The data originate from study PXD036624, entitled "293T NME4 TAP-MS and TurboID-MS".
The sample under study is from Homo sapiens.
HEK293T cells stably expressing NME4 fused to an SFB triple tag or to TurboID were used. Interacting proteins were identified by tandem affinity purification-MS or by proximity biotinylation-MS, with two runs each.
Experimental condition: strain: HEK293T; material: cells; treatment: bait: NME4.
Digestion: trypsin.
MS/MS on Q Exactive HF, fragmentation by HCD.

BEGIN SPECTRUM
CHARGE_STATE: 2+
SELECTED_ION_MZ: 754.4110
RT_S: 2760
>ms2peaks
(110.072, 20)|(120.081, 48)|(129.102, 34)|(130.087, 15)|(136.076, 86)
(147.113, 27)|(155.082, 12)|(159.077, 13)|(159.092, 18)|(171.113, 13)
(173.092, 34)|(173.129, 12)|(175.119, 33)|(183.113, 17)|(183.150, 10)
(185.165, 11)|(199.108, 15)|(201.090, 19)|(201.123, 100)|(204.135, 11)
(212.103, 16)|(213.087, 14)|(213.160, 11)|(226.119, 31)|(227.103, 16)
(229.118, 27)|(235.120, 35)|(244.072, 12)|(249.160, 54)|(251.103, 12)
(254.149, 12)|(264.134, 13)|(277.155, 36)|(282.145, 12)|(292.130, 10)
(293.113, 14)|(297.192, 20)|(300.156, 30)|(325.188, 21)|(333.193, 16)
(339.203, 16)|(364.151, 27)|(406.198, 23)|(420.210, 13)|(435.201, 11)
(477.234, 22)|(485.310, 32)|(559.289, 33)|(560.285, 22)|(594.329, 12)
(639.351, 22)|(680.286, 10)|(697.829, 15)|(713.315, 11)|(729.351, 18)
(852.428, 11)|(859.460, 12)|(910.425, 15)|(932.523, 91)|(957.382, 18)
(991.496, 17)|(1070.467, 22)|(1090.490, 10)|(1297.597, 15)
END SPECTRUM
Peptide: LYEAVPQLSNVFK (99%)
Mods: none; Elemental formula: C71H110N16O20; Calculated monoisotopic mass: 1506.8082 Da; Precursor error: -0.5 ppm; Species: Homo sapiens; Precursor neutral mass: 1506.807 Da
Interpreted peaks:
- 147.113: y1
- 594.329: y5
- 932.523: y8
- 277.155: b2
- 406.198: b3
- 477.234: b4
- 129.102: y1-H2O
- 130.087: y1-NH3
- 249.160: a2
- 282.145: internal EAV-H2O
- 300.156: internal EAV
- 325.188: internal VPQ
- 339.203: internal PQL
- 364.151: internal YEA
- 639.351: internal PQLSNV
- 120.081: Imm-F
- 136.076: Imm-Y